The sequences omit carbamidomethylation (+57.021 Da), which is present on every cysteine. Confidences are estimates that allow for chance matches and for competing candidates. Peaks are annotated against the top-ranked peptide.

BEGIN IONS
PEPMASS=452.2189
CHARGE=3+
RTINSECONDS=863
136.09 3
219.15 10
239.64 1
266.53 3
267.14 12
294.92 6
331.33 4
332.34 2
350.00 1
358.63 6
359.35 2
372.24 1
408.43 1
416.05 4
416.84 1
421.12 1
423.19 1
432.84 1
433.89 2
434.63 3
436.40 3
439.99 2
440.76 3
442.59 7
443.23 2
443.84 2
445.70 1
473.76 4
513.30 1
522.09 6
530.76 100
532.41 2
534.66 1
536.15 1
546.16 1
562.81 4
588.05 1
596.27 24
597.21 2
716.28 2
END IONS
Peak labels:
y6(2+): 358.63
y7(2+) +D: 416.05
y8(2+) +D: 473.76
y9(2+) +N: 530.76
y10(2+) +M: 596.27
b2 +YM: 294.92
b7(2+): 434.63
a2: 267.14
Candidate peptides: {"YMNDDTQKLAR": "99%"}
Mods: none
Chemical formula: C56H91N17O20S
Theoretical neutral mass: 1353.6347 Da
Precursor mass error: +0.1 ppm
Explained intensity: 68%
Backbone bonds with an ion: 6 of 10
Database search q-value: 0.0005
Protein: Phosphoserine phosphatase (C8U37_11423, A0A2T5IHH9)
Protein positions: 350-360
Species: Trichococcus patagoniensis
Observed mass: 1353.635 Da

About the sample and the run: Source organism: Trichococcus patagoniensis. Peptides were generated by digestion with trypsin. Spectra were acquired by CID fragmentation; the instrument was LTQ Orbitrap. Fragment masses are of low resolution, good to about 0.5 m/z.